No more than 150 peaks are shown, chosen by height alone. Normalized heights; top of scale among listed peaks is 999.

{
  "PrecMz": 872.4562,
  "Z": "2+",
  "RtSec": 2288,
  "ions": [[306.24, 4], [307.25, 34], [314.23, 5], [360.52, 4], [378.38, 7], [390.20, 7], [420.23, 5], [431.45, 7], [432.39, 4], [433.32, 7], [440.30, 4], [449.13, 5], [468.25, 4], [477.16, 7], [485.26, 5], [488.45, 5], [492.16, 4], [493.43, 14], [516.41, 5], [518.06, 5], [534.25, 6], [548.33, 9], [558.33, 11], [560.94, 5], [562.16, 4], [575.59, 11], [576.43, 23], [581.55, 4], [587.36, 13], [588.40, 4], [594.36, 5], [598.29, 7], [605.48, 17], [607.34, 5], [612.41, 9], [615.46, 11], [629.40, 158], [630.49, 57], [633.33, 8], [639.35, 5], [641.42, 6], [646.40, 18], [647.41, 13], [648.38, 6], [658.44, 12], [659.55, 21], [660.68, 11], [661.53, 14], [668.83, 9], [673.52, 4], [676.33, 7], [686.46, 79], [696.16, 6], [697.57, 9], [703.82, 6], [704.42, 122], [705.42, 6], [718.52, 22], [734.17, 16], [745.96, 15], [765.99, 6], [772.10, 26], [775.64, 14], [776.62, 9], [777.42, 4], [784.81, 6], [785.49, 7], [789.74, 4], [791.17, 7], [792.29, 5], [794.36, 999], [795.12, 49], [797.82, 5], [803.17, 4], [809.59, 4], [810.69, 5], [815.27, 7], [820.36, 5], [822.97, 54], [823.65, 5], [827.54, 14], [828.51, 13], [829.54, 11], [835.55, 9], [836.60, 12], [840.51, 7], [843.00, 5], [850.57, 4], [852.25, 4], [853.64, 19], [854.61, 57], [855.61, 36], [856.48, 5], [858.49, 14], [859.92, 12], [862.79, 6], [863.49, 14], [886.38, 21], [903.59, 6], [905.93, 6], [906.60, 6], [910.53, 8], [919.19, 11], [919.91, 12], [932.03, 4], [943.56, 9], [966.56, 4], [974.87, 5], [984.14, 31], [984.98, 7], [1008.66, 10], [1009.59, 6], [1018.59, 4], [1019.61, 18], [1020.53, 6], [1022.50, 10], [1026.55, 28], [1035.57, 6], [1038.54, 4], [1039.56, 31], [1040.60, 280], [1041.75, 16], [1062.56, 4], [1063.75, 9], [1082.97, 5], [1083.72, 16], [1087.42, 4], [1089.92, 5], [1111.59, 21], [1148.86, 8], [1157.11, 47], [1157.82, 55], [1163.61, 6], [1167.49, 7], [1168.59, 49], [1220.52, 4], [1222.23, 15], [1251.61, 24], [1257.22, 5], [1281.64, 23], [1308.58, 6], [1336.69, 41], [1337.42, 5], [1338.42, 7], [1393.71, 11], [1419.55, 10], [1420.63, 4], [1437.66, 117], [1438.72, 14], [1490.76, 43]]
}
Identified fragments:
307.25: y3+ +PGK[Label:13C(6)]
718.52: y8+
886.38: y10+ +PA
1040.60: y12+ +PG
1111.59: y13+ +A
1168.59: y14+ +G
1336.69: y16+ +PA
1490.76: y18+ +PG
794.36: y19++ +P
822.97: y20++ +G
576.43: b7+
704.42: b9+ +GA
1026.55: b13+
1251.61: b16+ +GPA
1437.66: b18+ +GE
686.46: b9-H2O+
705.42: b9+ isotope
1041.75: y12+ isotope
1438.72: b18+ isotope
Best hit: VGPPGPAGAPGPAGPAGEPGK[Label:13C(6)] - very strong, 99%
Chemical formula: C71[13C]6H120N22O24
Theoretical neutral mass: 1742.9047 Da
Intensity explained: 57%
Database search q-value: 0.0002
Protein match: Collagen alpha-2(V) chain (Col5a2, Q3U962)
Location: 915-935
Taxon: Mus musculus
Precursor neutral mass: 1742.898 Da
Order not shown by the fragments: P4-G5, P6-A7, P10-G11, P12-A13, G14-A16, G17-E18, P19-K21

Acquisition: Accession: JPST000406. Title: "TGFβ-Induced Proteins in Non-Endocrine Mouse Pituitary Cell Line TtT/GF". Taxonomy: Mus musculus. Recorded for this sample: strain: TtT/GF; material: cultured cells; silac mix: vehicle (light) and TGFβ (heavy); fraction: fraction 13. The enzyme used for digestion was trypsin. Acquisition instrument: LTQ Orbitrap. Fragments were measured at unit resolution, so match them within 0.5 m/z.